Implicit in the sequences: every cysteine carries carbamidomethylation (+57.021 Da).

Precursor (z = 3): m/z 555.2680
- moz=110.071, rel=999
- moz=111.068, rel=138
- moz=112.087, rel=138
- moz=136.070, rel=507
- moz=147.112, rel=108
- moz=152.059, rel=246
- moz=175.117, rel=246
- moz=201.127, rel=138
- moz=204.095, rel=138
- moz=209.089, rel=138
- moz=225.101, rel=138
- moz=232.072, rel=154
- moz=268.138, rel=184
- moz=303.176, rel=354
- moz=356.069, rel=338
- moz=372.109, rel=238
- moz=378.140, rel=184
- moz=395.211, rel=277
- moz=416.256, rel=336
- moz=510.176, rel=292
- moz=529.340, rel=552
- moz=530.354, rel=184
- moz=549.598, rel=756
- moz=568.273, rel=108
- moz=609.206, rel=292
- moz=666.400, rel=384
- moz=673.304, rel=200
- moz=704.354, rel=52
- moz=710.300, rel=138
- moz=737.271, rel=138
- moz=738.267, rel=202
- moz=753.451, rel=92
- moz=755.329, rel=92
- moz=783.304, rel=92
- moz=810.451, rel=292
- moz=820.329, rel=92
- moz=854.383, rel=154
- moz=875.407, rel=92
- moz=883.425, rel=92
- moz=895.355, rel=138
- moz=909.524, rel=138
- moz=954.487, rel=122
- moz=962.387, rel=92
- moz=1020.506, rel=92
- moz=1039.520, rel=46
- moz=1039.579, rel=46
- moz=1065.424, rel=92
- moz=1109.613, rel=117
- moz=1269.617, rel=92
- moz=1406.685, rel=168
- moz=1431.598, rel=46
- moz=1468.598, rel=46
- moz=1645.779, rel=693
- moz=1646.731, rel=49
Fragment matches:
175.117 y1
303.176 y2
416.256 y3
529.340 y4
666.400 y5
810.451 y7
909.524 y8
1109.613 y10
1269.617 y11
1406.685 y12
378.140 b6^2
609.206 b5-17
737.271 b6-18
549.598 precursor-17^3
225.101 SH internal
232.072 CA internal
110.071 H immonium
112.087 R-17 immonium
ID: QEHCAEVGSHLIQR
Match confidence: very high
Modified residues: only the fixed ones | Precursor mass error: -4.5 ppm | Bond coverage: 10 of 13 | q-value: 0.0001

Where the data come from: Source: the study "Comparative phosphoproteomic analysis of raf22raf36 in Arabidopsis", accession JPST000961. The biological material was derived from Arabidopsis thaliana. Digestion: trypsin. The experiment used TripleTOF 5600 as its mass spectrometer.